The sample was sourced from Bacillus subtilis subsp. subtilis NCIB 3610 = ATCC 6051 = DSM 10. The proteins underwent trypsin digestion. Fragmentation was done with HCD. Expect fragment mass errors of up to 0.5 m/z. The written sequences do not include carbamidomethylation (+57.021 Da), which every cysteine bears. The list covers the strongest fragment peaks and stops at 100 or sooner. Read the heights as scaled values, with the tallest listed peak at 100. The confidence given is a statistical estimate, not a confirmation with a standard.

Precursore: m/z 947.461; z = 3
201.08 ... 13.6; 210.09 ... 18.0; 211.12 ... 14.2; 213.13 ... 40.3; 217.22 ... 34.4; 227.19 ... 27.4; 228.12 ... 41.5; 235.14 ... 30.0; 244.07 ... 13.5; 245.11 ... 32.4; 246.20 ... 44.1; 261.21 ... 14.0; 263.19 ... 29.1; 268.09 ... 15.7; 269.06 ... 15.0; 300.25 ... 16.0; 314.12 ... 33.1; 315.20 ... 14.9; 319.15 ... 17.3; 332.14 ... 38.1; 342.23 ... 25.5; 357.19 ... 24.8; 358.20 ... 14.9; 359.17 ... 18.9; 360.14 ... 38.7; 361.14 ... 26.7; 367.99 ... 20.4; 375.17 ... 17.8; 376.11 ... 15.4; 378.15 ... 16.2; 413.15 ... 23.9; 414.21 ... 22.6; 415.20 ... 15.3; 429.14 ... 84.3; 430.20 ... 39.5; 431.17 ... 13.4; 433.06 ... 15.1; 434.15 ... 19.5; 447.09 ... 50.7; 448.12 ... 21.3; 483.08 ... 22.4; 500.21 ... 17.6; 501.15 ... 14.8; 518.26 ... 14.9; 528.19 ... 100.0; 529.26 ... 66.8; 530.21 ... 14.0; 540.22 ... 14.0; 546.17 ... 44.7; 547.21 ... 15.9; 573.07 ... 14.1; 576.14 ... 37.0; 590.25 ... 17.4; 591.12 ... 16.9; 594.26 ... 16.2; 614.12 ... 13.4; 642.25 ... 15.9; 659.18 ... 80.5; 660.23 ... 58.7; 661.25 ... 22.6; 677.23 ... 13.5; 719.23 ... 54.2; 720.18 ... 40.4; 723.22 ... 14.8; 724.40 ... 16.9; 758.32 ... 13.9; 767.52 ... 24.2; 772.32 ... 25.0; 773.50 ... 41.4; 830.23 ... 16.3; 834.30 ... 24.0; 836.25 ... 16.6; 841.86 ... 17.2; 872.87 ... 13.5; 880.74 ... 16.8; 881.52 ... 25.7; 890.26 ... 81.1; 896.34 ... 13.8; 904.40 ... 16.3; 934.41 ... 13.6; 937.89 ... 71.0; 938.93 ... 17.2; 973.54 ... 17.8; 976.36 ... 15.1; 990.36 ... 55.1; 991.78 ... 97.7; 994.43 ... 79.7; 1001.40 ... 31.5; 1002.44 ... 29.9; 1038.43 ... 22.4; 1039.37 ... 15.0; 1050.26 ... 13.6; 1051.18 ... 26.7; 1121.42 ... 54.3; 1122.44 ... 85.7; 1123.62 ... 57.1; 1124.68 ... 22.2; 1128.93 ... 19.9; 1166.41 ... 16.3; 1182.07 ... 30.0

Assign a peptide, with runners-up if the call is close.
ESDFDFLLLTGDIAHKGDVYNEDVK
Certainty: strong, 95%

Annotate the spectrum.
659.18 is b18^3, 994.43 is y18^2, 937.89 is y17^2, 246.20 is y2, 228.12 is y2-H2O, 332.14 is b3, 217.22 is b2, 314.12 is b3-H2O, 767.52 is y6, 1038.43 is y9, 836.25 is b7-H2O, 1166.41 is y10, 594.26 is b5, 1039.37 is y9 13C, 723.22 is b6-H2O, 677.23 is b12^2